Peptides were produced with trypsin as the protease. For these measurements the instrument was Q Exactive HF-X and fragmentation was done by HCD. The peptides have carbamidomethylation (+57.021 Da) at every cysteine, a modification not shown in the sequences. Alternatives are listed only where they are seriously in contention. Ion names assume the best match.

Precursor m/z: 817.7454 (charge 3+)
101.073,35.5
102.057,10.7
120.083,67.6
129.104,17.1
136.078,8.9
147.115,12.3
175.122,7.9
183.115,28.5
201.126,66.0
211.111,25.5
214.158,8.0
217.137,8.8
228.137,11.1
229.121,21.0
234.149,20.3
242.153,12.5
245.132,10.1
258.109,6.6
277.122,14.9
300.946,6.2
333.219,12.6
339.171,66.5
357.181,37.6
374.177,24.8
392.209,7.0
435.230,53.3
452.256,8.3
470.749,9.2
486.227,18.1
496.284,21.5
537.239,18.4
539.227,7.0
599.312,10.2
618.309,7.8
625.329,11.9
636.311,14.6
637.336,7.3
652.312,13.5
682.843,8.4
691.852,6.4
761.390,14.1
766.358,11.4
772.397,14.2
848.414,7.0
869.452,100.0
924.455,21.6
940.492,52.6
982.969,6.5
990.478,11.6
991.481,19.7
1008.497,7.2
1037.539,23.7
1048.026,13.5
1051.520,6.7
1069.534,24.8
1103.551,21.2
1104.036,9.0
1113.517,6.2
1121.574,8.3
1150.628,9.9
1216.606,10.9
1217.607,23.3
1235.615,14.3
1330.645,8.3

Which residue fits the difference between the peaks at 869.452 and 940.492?
A gap of 71.040 fits alanine (A), residue mass 71.037.

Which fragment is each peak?
147.12 y1 +K, 234.15 y2 +S, 333.22 y3 +V, 496.28 y4 +Y, 625.33 y5 +E, 772.40 y6 +F, 869.45 y7 +P, 435.23 y7²⁺, 940.49 y8 +A, 470.75 y8²⁺, 1069.53 y9 +E, 1216.61 y10 +F, 1330.65 y11 +N, 848.41 y14²⁺ +HDL, 991.48 y17²⁺ +NAT, 1048.03 y18²⁺ +I, 229.12 b2 +EV, 357.18 b3 +Q, 1008.50 b9, 1121.57 b10 +L, 1235.62 b11 +N, 618.31 b11²⁺, 691.85 b12²⁺ +F, 129.10 y1-H2O, 1051.52 y9-H2O, 982.97 y17-NH3²⁺, 211.11 b2-H2O, 339.17 b3-H2O, 452.26 b4-H2O, 637.34 b6-H2O, 990.48 b9-H2O, 1217.61 b11-H2O, 682.84 b12-H2O²⁺, 102.06 a1, 201.13 a2, 214.16 int. QI-CO, 217.14 int. PF-CO, 228.14 int. VQ, 242.15 int. QI, 245.13 int. PF, 277.12 int. FE, 374.18 int. PFE, 537.24 int. PFEY, 636.31 int. PFEYV, 101.07 immonium Q, 120.08 immonium F, 136.08 immonium Y

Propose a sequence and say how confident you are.
EVQINATHDLNFEAPFEYVSK
Reliability: 0.99
Likely also present: DIQEILYSEQELR/2 at m/z 818.43, with 175.12 y1, 486.23 b4, 599.31 b5, 761.39 y6, 924.46 y7, 1037.54 y8, 1150.63 y9